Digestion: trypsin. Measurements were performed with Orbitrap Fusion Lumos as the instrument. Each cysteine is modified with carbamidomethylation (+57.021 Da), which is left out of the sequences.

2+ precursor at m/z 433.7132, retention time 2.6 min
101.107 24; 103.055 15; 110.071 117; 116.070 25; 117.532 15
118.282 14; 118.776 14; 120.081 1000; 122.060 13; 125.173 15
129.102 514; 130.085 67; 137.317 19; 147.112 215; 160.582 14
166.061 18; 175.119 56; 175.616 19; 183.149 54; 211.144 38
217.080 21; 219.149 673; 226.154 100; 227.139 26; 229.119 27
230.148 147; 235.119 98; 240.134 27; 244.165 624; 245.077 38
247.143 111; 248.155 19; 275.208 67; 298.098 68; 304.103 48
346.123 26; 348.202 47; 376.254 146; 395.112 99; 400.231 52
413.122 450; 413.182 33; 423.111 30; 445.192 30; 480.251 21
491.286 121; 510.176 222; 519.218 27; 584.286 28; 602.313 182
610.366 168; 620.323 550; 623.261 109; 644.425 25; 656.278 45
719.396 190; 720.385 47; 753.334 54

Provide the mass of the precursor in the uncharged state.
865.412 Da, the result of (m/z minus 1.00728) times 2.

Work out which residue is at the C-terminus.
Lysine, written K.

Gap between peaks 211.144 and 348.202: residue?
The residue matching the gap of 137.058 is histidine (H), residue mass 137.059.

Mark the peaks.
147.112 y1, 244.165 y2, 519.218 y4, 656.278 y5, 753.334 y6, 211.144 b2, 348.202 b3, 623.261 b5, 129.102 y1-H2O, 130.085 y1-NH3, 226.154 y2-H2O, 227.139 y2-NH3, 183.149 a2, 413.122 int HCD, 510.176 int PHCD, 101.107 K immonium, 110.071 H immonium

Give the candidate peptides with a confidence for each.
LPHCDPK
Conf.: 99%